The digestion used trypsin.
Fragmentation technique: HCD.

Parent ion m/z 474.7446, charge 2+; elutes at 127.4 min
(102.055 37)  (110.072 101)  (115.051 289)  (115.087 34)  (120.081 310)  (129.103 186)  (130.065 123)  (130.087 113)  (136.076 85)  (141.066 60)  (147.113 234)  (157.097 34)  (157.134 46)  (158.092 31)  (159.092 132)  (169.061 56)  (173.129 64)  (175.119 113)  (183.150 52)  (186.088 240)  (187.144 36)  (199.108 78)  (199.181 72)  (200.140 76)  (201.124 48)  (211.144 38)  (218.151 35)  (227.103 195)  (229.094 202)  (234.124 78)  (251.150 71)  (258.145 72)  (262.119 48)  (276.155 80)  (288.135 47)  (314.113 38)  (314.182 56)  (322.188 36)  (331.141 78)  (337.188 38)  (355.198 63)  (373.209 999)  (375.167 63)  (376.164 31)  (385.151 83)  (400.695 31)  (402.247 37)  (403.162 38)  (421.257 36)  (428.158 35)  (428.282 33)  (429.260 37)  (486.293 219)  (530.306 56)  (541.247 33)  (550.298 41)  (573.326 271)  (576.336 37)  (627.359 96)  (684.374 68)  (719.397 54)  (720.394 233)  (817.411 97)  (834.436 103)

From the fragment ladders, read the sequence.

The precursor's neutral mass is 947.475 Da, given m/z 474.7446 and charge 2+.

y ions, from the C-terminus, starting at water plus a proton (19.018):
y1 147.113: +128.095 = K
y2 276.155: +129.042 = E
y3 373.209: +97.054 = P
y4 486.293: +113.084 = L/I
y5 573.326: +87.033 = S
y6 720.394: +147.068 = F
y7 834.436: +114.042 = N
Delta (MH+ - last y): 114.05 = maybe N, or G + G

b ladder from the N-terminus, baseline proton = 1.007:
b ion 115.051: +114.044 = maybe N, or G + G
b ion 229.094: +114.043 = N
b ion 376.164: +147.070 = F

The steps fix [gap 114.044]NFSLPEK, where a mass stands for residues that they leave open. L is written for L/I.

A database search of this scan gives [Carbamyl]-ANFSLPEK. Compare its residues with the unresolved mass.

- [Carbamyl]-A: calculated 114.043, observed 114.044
Calculated mass 947.471 Da; observed 947.475 Da.

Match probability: 0.99
Peaks accounted for:
102.055	Imm-E
115.051	b1
120.081	Imm-F
129.103	y1-H2O
130.087	y1-NH3
147.113	y1
173.129	SL-CO internal
183.150	LP-CO internal
199.108	PE-CO internal
201.124	SL internal
211.144	LP internal
227.103	PE internal
229.094	b2
234.124	NF-CO internal
258.145	y2-H2O
262.119	NF internal
276.155	y2
355.198	y3-H2O
373.209	y3
376.164	b3
486.293	y4
573.326	y5
720.394	y6
817.411	y7-NH3
834.436	y7